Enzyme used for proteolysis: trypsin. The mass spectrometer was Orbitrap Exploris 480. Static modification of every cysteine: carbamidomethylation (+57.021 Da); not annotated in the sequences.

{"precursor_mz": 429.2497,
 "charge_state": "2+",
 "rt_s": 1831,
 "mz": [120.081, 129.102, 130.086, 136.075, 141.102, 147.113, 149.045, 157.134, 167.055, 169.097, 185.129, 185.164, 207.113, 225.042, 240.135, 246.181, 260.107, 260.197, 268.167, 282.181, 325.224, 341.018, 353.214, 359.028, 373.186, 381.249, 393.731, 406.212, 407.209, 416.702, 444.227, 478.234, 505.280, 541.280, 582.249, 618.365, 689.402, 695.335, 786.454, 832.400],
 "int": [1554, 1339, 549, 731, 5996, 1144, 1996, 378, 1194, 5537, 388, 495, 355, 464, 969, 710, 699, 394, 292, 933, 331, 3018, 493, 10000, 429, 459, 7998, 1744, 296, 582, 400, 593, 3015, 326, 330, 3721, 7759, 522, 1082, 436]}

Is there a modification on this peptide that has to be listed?
Nope.

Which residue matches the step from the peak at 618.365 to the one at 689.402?
Gap: 71.037 | Match: alanine (A) | Residue mass: 71.037

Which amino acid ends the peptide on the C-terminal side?
K, lysine.

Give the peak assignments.
129.102 → y1-H2O
130.086 → y1-NH3
141.102 → a2
147.113 → y1
157.134 → int AI-CO
169.097 → b2
185.129 → int AI
240.135 → b3
246.181 → y2
260.107 → int VC
282.181 → int PAI
325.224 → a4
353.214 → b4
381.249 → int PAIV
393.731 → y7^2
406.212 → y3
444.227 → int AIVC
505.280 → y4
541.280 → int PAIVC
618.365 → y5
689.402 → y6
786.454 → y7

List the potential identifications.
  APAIVCVK	99%

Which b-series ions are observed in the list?
b2, b3 and b4.

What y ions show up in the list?
y1, y2, y3, y4, y5, y6 and y7.

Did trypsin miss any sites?
None were missed.

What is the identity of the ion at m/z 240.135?
Assignment for m/z 240.135: b3, i.e. the first 3 residues (APA), charge 1+.